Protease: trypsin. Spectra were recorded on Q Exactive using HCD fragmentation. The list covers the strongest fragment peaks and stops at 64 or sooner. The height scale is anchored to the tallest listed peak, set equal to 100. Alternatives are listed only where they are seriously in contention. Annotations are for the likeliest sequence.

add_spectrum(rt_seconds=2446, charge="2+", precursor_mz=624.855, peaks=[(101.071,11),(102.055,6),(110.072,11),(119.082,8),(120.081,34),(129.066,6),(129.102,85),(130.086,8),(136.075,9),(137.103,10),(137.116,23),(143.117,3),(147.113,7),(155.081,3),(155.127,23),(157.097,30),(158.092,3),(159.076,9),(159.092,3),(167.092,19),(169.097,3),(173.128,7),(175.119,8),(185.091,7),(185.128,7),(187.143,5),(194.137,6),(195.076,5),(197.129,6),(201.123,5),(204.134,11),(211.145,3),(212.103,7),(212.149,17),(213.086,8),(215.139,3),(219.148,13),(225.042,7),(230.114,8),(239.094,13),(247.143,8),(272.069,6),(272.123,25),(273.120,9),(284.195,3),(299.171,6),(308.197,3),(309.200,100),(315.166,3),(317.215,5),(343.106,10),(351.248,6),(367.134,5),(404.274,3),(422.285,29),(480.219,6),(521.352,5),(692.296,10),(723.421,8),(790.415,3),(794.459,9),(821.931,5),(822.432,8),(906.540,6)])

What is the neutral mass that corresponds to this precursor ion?
By the relation M = (m/z − 1.00728) × 2, M is 1247.695 Da.

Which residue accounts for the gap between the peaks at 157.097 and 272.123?
Measured gap 115.026 versus residue mass 115.027: a match to aspartate (D).

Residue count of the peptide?
Residues: 13.

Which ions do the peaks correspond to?
155.127: y1 +K(+8)
212.149: y2 +G
309.200: y3 +P
422.285: y4 +L
521.352: y5 +V
906.540: y9
157.097: b2 +GV
272.123: b3 +D
137.116: y1-18
194.137: y2-18
404.274: y4-18
129.102: a2
155.081: int(PG)
159.076: int(AS)
185.128: int(AL)
211.145: int(LP)
273.120: int(ASN)
284.195: int(ALV)
299.171: int(NAL)

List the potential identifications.
GVDASNALVLPGK(+8) [confident, 99%]

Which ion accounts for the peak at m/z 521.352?
What appears at m/z 521.352 is y5, namely the last 5 residues (VLPGK), charge 1+.

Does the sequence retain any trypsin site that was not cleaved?
No missed sites.

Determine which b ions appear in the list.
b2 and b3.

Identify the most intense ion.
The ion observed at m/z 309.200 is y3. It represents the last 3 residues (PGK), charge 1+.